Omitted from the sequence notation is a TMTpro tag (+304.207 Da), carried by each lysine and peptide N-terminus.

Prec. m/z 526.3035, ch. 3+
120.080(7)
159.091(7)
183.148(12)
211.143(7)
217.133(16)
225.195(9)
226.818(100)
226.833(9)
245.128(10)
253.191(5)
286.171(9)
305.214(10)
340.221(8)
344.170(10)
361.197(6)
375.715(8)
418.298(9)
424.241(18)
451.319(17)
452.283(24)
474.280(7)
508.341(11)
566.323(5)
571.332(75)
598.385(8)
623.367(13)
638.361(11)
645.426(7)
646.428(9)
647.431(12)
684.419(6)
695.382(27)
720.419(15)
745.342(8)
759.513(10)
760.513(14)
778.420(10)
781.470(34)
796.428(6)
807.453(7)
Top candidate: FWGTPLPIWR (60%) / FWGTPLPLWR (35%)
Mass alone cannot separate the I and L versions.
Observed mass: 1575.889 Da
Explained peaks (top candidate): 361.197 [y2 +WR], 474.280 [y3 +I], 571.332 [y4 +P], 286.171 [y4 2+], 684.419 [y5 +L], 781.470 [y6 +P], 452.283 [b1 +F], 638.361 [b2 +W], 695.382 [b3 +G], 796.428 [b4 +T], 344.170 [y2-NH3], 778.420 [b4-H2O], 183.148 [int. PL-CO], 211.143 [int. PL], 120.080 [Imm-F], 159.091 [Imm-W], 305.214 [cleaved tag]

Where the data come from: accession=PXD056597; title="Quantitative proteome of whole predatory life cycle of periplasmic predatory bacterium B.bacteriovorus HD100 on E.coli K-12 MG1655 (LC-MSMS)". Source species: Bdellovibrio bacteriovorus HD100. Sample details: strain: HD100 and K-12 MG1655; material: cell pellet; genotype: wild type; medium: Ca/HEPES buffer. Enzymatic digestion was performed using trypsin. Source instrument: Orbitrap Fusion Lumos.